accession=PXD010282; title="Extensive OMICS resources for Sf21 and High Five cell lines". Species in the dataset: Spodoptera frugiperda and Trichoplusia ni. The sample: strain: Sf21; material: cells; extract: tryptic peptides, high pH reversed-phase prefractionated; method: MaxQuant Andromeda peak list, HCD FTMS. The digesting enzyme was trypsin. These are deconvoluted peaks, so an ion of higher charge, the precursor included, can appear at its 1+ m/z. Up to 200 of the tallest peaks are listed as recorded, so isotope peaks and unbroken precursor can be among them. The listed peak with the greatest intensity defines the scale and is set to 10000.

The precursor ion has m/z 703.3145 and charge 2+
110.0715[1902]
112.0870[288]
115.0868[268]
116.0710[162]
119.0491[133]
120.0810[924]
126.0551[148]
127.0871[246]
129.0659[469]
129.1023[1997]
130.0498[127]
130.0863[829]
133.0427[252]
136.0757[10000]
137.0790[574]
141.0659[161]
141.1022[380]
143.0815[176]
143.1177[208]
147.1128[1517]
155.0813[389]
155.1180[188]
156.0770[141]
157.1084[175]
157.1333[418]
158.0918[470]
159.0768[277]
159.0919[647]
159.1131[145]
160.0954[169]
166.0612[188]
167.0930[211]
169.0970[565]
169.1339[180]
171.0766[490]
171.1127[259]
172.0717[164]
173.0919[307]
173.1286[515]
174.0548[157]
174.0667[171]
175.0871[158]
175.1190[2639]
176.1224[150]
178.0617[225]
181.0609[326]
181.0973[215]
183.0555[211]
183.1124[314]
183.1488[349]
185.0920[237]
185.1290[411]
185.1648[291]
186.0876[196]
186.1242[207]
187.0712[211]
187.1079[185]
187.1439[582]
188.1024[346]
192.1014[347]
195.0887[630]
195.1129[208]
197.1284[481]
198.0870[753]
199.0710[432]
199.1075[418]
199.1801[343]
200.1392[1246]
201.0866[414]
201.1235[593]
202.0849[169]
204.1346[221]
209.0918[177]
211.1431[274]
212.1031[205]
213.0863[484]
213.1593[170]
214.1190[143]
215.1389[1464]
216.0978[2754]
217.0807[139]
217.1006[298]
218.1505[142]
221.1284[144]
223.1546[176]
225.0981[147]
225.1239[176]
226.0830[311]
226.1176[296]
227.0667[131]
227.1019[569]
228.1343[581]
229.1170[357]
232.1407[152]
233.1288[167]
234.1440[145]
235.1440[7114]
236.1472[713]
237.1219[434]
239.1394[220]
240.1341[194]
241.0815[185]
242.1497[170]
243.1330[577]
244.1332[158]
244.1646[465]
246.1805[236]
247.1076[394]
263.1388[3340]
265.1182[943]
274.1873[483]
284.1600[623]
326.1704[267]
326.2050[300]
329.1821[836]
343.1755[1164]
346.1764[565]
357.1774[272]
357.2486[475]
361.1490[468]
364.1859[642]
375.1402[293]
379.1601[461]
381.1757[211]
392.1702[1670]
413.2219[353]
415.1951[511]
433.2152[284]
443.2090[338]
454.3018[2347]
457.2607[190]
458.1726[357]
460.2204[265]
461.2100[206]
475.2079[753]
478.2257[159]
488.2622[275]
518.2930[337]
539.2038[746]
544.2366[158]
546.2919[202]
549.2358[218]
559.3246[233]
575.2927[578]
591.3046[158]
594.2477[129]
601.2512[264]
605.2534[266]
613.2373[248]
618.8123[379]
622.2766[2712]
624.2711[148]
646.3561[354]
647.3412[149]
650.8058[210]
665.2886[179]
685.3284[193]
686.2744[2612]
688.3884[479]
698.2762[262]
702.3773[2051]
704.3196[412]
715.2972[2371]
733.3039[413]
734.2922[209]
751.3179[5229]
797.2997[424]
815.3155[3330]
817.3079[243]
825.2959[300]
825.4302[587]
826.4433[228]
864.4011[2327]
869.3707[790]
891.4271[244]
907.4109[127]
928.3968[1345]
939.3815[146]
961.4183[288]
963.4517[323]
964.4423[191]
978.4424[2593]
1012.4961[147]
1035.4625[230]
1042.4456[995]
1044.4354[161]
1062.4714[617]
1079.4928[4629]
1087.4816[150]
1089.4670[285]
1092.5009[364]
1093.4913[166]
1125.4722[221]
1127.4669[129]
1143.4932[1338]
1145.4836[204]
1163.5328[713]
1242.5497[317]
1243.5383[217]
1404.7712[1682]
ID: VYTNIEFM[Oxidation]GC[Carbamidomethyl]R
Match probability: 0.99
Close rivals: none close
Modified residues: oxidation on M8 and carbamidomethylation on C10 | Elemental formula: C60H92N16O19S2 | Share of listed intensity explained: 48% | Bond coverage: 8 of 10 | Order not shown by the fragments: V1-Y2, G9-C10
Peak annotations: {"136.0757": "immonium Y", "235.1440": "a2", "751.3179": "y6-64", "1079.4928": "y9-64", "263.1388": "b2", "815.3155": "y6", "622.2766": "y5-64", "175.1190": "y1", "686.2744": "y5", "978.4424": "y8-64", "864.4011": "y7-64", "392.1702": "y3", "928.3968": "y7", "1143.4932": "y9", "1042.4456": "y8", "120.0810": "immonium F", "329.1821": "internal TNI", "475.2079": "y4-64", "539.2038": "y4", "236.1472": "a2 iso1", "364.1859": "b3", "137.0790": "immonium Y iso1", "346.1764": "b3-18", "158.0918": "y1-17", "361.1490": "internal YTN-18", "379.1601": "internal YTN", "797.2997": "y6-18", "1242.5497": "y10-64", "375.1402": "y3-17", "112.0870": "immonium R-17", "357.1774": "internal NIE", "460.2204": "b4-18", "133.0427": "immonium C(cam)", "1125.4722": "y9-18", "157.1084": "y1-18", "478.2257": "b4", "176.1224": "y1 iso1"}